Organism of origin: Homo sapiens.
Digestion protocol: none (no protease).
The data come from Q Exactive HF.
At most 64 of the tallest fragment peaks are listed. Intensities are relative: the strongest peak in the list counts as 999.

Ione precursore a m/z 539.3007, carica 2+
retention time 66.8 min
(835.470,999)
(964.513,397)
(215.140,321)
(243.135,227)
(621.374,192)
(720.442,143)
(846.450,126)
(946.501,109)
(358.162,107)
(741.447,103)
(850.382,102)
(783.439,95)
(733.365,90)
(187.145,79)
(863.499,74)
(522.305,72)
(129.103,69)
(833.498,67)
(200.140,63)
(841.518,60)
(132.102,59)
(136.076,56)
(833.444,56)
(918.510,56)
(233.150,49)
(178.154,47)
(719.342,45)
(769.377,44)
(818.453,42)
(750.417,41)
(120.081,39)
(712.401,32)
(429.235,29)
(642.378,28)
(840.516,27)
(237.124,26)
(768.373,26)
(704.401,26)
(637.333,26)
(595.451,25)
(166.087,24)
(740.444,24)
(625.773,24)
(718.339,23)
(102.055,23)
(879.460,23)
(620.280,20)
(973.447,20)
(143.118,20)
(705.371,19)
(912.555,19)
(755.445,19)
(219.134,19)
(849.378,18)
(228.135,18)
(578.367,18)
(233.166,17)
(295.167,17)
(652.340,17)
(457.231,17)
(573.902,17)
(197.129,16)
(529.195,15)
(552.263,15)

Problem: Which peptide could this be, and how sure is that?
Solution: LEDVVRAYL (high)

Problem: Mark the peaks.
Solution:
- y1, 132.10
- y2, 295.17
- y4, 522.31
- y5, 621.37
- y6, 720.44
- y7, 835.47
- y8, 964.51
- b2, 243.14
- b3, 358.16
- b4, 457.23
- b6, 712.40
- b7, 783.44
- b8, 946.50
- a2, 215.14
- a4, 429.24
- a7, 755.45
- a8, 918.51
- imm. E, 102.06
- imm. Y, 136.08

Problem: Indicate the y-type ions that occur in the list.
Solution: y1, y2, y4, y5, y6, y7 and y8.